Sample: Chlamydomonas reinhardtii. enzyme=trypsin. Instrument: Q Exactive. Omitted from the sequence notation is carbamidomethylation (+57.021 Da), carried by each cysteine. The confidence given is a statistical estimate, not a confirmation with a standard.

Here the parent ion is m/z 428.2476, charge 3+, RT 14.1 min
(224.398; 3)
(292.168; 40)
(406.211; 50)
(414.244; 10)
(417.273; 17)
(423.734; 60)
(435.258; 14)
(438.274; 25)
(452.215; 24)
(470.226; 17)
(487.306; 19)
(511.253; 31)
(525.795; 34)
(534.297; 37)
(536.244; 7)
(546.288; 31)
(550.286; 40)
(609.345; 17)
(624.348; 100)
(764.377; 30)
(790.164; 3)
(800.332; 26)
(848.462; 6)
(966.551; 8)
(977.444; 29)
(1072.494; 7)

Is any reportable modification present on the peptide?
The answer is no.

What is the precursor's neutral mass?
1281.721 Da, which is the difference m/z − 1.00728 multiplied by 3.

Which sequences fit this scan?
SKTTQIWYKK - very high

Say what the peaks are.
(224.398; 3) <unknown>
(292.168; 40) <unknown>
(406.211; 50) <unknown>
(414.244; 10) <unknown>
(417.273; 17) <unknown>
(423.734; 60) <unknown>
(435.258; 14) <unknown>
(438.274; 25) <y3>
(452.215; 24) <unknown>
(470.226; 17) <unknown>
(487.306; 19) <unknown>
(511.253; 31) <unknown>
(525.795; 34) <y8-NH3(2+)>
(534.297; 37) <y8(2+)>
(536.244; 7) <unknown>
(546.288; 31) <b5>
(550.286; 40) <unknown>
(609.345; 17) <unknown>
(624.348; 100) <y4>
(764.377; 30) <unknown>
(790.164; 3) <unknown>
(800.332; 26) <unknown>
(848.462; 6) <y6-NH3>
(966.551; 8) <y7>
(977.444; 29) <unknown>
(1072.494; 7) <unknown>